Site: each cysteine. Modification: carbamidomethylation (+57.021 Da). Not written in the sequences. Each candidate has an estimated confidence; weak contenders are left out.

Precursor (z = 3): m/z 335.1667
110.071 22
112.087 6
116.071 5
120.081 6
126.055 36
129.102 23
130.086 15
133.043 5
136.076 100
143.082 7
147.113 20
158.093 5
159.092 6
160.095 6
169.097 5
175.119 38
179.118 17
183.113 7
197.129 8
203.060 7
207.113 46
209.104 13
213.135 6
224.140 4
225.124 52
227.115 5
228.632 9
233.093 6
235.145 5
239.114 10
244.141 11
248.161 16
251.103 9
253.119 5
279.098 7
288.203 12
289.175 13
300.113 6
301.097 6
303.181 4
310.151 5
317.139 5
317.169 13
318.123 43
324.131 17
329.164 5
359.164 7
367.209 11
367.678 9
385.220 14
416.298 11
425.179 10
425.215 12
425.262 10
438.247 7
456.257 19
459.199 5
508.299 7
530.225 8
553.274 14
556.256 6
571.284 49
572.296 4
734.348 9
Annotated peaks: y1 +K = 147.113 | y2 +T = 248.161 | y3 +H = 385.220 | y4 +A = 456.257 | y4(2+) = 228.632 | y5 +D = 571.284 | y6 +Y = 734.348 | y6(2+) = 367.678 | y1-H2O = 129.102 | y1-NH3 = 130.086 | y2-NH3(2+) = 116.071 | y3-H2O = 367.209 | y4-H2O = 438.247 | y5-H2O = 553.274 | y6-NH3(2+) = 359.164 | b2-NH3 = 253.119 | b4-H2O = 530.225 | a1 = 143.082 | prec-H2O(3+) = 329.164 | AHT internal = 310.151 | DAH internal = 324.131 | DAHT internal = 425.179 | immonium H = 110.071 | immonium Y = 136.076
Proposed peptide: (ac)-QVYDAHTK - secure, 99%
PTMs: acetylation on the N-terminus | Elemental formula: C44H66N12O15 | Theoretical neutral mass: 1002.4771 Da | Mass error: +1.2 ppm | Matched intensity: 45% | Protein match: Caveolin-1 (CAV1, Q03135) | Precursor neutral mass: 1002.478 Da

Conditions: Organism of origin: Homo sapiens. Experimental condition: clinical group: histologically normal; time: adult; material: prostate; extract: SDS-PAGE gel protein fractionation; method: gel fractionation, LTQ Orbitrap Elite; fraction: 19. Protease used: trypsin. Acquired with HCD fragmentation.